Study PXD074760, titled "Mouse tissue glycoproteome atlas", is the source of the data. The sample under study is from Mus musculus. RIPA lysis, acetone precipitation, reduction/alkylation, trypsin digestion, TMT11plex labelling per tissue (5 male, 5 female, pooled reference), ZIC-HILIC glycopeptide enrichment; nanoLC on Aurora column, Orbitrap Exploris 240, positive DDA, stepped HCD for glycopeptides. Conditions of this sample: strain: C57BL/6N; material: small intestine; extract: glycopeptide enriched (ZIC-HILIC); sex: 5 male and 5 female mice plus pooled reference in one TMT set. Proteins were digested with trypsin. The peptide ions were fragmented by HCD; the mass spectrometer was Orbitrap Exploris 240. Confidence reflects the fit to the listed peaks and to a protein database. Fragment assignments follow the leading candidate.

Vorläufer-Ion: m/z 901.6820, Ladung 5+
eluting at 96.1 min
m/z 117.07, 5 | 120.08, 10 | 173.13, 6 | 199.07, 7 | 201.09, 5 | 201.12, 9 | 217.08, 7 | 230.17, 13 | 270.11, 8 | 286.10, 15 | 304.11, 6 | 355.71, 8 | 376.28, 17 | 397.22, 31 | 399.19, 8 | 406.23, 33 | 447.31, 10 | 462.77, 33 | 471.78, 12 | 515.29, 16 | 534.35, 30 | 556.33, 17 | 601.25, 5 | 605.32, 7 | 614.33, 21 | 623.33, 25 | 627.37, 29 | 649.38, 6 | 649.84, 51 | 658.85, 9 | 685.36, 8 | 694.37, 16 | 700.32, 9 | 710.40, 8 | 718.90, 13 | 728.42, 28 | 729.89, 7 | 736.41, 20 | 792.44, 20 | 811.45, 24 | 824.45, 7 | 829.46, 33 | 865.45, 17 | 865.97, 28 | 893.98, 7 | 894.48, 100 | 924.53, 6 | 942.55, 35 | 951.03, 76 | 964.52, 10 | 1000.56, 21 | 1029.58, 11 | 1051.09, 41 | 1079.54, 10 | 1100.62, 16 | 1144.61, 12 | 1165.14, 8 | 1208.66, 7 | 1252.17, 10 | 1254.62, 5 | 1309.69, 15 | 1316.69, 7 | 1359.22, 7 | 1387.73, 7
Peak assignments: 376.28 y(1)+; 447.31 y(2)+; 534.35 y(3)+; 649.38 y(4)+; 736.41 y(5)+; 865.45 y(6)+; 964.52 y(7)+; 1079.54 y(8)+; 718.90 y(9)++; 792.44 y(10)++; 865.97 y(11)++; 894.48 y(12)++; 951.03 y(13)++; 1000.56 y(14)++; 1051.09 y(15)++; 1100.62 y(16)++; 1165.14 y(17)++; 1208.66 y(18)++; 1252.17 y(19)++; 1309.69 y(20)++; 1359.22 y(21)++; 556.33 b(4)+; 627.37 b(5)+; 728.42 b(6)+; 829.46 b(7)+; 942.55 b(8)+; 1029.58 b(9)+; 1144.61 b(10)+; 1316.69 b(12)+; 1387.73 b(13)+; 710.40 b(6)-H2O+; 811.45 b(7)-H2O+; 924.53 b(8)-H2O+; 173.13 LS-CO internal; 199.07 DT-H2O internal; 201.09 AE internal; 201.12 LS internal; 217.08 DT internal; 286.10 SDT-H2O internal; 304.11 SDT internal; 120.08 immonium F; 230.17 tag ion
Proposed peptide: [TMT6plex]-TGPAATTLSDTAAAESLVDSSEVTVIGFFK[TMT6plex]DVESDSAK[TMT6plex]
Estimated confidence: 99%
PTMs: a TMT 6/10/11-plex tag on the N-terminus, a TMT 6/10/11-plex tag on K30 and a TMT 6/10/11-plex tag on K38; Mass error: +8.2 ppm; Explained intensity: 70%; Cleavages seen: 30 of 37; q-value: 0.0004; Source protein: Protein disulfide-isomerase (P4hb, P09103); Position in protein: 135-172; Observed mass: 4503.374 Da; Residues the ladder does not order: T1-A4, T11-A12, A14-L17